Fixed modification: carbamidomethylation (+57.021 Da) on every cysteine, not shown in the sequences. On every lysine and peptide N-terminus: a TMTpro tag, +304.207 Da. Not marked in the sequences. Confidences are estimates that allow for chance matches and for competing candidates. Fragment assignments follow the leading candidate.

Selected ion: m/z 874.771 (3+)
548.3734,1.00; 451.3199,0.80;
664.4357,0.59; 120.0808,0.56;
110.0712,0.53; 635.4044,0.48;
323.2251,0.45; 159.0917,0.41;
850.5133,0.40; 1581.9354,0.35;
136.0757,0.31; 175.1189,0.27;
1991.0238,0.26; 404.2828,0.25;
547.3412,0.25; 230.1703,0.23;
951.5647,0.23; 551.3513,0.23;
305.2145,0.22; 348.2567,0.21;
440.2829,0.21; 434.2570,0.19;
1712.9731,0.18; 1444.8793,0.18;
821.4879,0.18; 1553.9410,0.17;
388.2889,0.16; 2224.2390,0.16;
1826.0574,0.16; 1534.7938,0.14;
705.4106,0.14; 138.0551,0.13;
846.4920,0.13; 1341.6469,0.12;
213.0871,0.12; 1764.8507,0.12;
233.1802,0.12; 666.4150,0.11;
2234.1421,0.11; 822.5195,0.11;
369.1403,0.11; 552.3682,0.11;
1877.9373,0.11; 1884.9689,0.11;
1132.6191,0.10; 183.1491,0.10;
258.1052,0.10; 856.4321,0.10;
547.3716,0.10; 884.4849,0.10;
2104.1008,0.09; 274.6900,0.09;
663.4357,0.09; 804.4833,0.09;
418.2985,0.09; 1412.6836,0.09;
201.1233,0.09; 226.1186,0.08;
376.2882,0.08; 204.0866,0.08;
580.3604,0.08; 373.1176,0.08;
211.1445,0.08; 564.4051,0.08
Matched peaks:
ion	m/z
y1 +K	451.3199
y2 +P	548.3734
y2^2	274.6900
y3 +S	635.4044
y4 +W	821.4879
b1 +V	404.2828
b2 +F	551.3513
b3 +I	664.4357
b4 +W	850.5133
b5 +T	951.5647
b8 +CDD	1341.6469
b9 +A	1412.6836
a1	376.2882
a4	822.5195
imm. F	120.0808
imm. W	159.0917
whole tag	305.2145
Best match: VFIWTCDDASGNMWSPK (prob. 0.99)
PTMs: only the fixed ones
Molecular formula: C106[13C]14H178N24[15N]4O33S2
Bonds covered: 11 of 16
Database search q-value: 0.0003
Protein: Protein SEC13 homolog (Sec13, Q5XFW8)
Residues: 240-256
Protein's organism: Rattus norvegicus
Neutral mass: 2621.291 Da

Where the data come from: Derived from Rattus norvegicus. The sample: material: hippocampus; time: young adult (8 weeks old at start); tmt mix: ethanol gavage and water gavage rats; fraction: 15. Digestion protease: trypsin. Spectrometer: Q Exactive HF.